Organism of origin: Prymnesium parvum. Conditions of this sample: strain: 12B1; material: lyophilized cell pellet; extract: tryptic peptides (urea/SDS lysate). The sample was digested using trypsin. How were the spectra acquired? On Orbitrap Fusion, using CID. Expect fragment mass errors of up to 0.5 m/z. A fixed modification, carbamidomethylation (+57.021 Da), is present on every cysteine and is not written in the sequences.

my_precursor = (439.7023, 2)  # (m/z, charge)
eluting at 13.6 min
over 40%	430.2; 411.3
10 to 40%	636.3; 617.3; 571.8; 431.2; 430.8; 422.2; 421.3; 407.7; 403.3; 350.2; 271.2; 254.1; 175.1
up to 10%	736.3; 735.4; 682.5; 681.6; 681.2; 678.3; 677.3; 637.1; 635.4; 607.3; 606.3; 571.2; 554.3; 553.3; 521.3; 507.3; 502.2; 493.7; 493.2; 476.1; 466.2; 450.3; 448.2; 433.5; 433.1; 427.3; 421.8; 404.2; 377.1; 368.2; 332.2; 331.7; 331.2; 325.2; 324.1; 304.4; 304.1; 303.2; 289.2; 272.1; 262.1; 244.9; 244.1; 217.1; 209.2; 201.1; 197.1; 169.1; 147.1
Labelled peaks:
mz,ion
175.1,y1
304.1,y2
403.3,y3
617.3,y5
262.1,b2
377.1,b3
476.1,b4
244.1,b2-H2O
430.2,parent-H2O++
404.2,y3 isotope
Best hit: M[+15.9949]NDVVER, 98%
Modifications: oxidation on M1
Molecular formula: C34H59N11O14S
Calculated monoisotopic mass: 877.3964 Da
Backbone bonds with an ion: 5 of 6
Protein's organism: Prymnesium parvum
Stretches of unproven order: M1-N2